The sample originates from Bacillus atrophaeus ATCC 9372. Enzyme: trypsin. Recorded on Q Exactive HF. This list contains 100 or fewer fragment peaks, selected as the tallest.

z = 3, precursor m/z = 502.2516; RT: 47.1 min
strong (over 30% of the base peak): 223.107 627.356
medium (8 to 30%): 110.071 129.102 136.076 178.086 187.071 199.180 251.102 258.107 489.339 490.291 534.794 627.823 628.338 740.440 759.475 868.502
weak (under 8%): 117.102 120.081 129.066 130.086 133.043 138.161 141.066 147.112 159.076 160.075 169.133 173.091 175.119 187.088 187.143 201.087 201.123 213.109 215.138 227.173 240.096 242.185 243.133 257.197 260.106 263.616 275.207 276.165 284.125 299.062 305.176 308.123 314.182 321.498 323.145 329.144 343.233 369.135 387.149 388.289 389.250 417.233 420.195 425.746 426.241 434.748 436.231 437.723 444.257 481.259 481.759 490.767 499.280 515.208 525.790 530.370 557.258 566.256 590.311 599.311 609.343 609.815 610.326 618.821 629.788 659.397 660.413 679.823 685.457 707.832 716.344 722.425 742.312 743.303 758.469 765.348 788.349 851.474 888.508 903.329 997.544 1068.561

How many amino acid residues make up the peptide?
Length: 13 residues.

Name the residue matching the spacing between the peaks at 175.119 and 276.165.
The difference is 101.046, which corresponds to threonine (T), residue mass 101.048.

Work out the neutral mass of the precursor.
From (m/z − 1.00728) × 3 we get 1503.733 Da.

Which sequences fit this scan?
SYGEAEQIHTITR [99%]

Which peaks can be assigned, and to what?
- 110.071: imm(H)
- 136.076: imm(Y)
- 159.076: internal-GE-CO
- 173.091: internal-EA-CO
- 175.119: y1
- 187.071: internal-GE
- 187.143: internal-TI-CO
- 201.087: internal-EA
- 215.138: internal-TI
- 223.107: a2
- 240.096: internal-EQ-H2O
- 251.102: b2
- 258.107: internal-EQ
- 276.165: y2
- 305.176: y5-H2O 2+
- 308.123: b3
- 314.182: y5 2+
- 329.144: internal-AEQ
- 387.149: internal-GEAE
- 389.250: y3
- 425.746: y7-H2O 2+
- 426.241: y7-NH3 2+
- 434.748: y7 2+
- 490.291: y4
- 490.767: y8-NH3 2+
- 499.280: y8 2+
- 525.790: y9-H2O 2+
- 534.794: y9 2+
- 590.311: y10-H2O 2+
- 599.311: y10 2+
- 609.343: y5-H2O
- 610.326: y5-NH3
- 618.821: y11-H2O 2+
- 627.356: y5
- 627.823: y11 2+
- 722.425: y6-H2O
- 740.440: y6
- 851.474: y7-NH3
- 868.502: y7
- 997.544: y8
- 1068.561: y9

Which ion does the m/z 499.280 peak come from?
m/z 499.280 is due to y8 2+, that is, the last 8 residues (EQIHTITR), charge 2+.

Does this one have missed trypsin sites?
Zero missed sites.

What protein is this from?
Glycine betaine ABC transporter glycine betaine-binding lipoprotein (BATR1942_20145, A0ABM5M467), residues 113 to 125.